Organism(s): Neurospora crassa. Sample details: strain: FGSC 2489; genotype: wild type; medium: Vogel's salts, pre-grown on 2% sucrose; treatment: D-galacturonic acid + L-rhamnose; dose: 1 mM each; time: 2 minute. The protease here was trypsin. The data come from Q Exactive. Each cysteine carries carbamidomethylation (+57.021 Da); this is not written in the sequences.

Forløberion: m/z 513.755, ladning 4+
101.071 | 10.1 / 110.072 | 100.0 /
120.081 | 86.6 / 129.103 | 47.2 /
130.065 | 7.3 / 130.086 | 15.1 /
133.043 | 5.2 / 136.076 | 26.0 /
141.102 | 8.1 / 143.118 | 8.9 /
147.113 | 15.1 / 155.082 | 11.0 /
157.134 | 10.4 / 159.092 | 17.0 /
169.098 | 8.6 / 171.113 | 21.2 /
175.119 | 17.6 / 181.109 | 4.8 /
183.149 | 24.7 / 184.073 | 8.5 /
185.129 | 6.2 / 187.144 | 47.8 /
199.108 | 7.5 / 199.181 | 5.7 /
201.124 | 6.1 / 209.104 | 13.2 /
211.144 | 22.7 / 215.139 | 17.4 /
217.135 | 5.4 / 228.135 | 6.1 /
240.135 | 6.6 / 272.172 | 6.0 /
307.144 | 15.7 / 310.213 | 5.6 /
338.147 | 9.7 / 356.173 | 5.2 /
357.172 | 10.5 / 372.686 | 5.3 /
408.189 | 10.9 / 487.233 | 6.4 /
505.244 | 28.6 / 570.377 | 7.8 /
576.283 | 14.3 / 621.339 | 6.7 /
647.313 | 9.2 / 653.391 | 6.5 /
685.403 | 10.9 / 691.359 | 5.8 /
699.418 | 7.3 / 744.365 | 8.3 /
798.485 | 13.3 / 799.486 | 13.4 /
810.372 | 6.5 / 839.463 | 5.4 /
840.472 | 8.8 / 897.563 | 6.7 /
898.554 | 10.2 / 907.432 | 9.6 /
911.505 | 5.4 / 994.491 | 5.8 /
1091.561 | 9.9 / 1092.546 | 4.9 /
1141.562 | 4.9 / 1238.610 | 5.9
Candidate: TPLDRFDYLAFHAPTCK [90%]
Mods: only the fixed ones
Elemental formula: C94H138N24O26S
Monoisotopic mass: 2050.9935 Da
Explained intensity: 59%
Bond coverage: 7 of 16
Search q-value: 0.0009
Taxon: Neurospora crassa
Precursor neutral mass: 2050.991 Da
Residues whose order the peaks leave open: T1-P2, L3-F11
Marked peaks:
110.072,H immonium
120.081,F immonium
129.103,y1-H2O
505.244,y4
136.076,Y immonium
183.149,int(PL-CO)
211.144,int(PL)
171.113,a2
307.144,y2
147.113,y1
130.086,y1-NH3
576.283,y5
209.104,int(HA)
408.189,y3
357.172,y6++
157.134,int(LA-CO)
169.098,int(AP)
744.365,int(PLDRFD)
141.102,int(AP-CO)
199.108,b2
487.233,y4-H2O
185.129,int(LA)
133.043,C(cam) immonium
356.173,int(AFH)
181.109,int(HA-CO)